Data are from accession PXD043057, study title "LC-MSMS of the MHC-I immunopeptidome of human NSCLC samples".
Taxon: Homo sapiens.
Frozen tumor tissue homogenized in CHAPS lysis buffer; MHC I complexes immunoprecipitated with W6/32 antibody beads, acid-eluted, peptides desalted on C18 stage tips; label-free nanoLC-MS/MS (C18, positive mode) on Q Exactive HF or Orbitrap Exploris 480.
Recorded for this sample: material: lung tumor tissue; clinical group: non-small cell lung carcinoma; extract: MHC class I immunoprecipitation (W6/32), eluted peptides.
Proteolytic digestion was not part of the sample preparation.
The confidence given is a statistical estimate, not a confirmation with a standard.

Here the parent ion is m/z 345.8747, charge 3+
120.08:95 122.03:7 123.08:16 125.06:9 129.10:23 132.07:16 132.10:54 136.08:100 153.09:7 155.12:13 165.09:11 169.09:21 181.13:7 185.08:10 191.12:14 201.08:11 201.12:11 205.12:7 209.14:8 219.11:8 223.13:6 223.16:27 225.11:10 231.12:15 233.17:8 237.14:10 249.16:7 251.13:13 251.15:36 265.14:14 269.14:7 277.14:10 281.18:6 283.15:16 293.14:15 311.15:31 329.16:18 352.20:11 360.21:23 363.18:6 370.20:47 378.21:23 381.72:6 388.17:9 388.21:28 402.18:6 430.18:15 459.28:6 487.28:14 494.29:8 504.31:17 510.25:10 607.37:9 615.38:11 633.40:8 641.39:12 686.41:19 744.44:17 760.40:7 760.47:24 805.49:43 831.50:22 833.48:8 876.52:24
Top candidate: HLHVKFAAL - 99%
PTMs: none
Formula: C50H78N14O10
Theoretical neutral mass: 1034.6025 Da
Share of listed intensity explained: 37%
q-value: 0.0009
From protein: Lariat debranching enzyme (DBR1, Q9UK59)
Residues: 226-234
Protein's organism: Homo sapiens
Stretches of unproven order: H1-L2
Fragment assignments: 120.08: imm(F), 132.10: y_1, 370.20: b_3-H2O, 805.49: a_7, 251.15: b_2, 388.21: b_3, 223.16: a_2, 360.21: a_3, 744.44: b_6-H2O, 487.28: b_4, 615.38: b_5, 833.48: b_7, 459.28: a_4, 381.72: b_6²⁺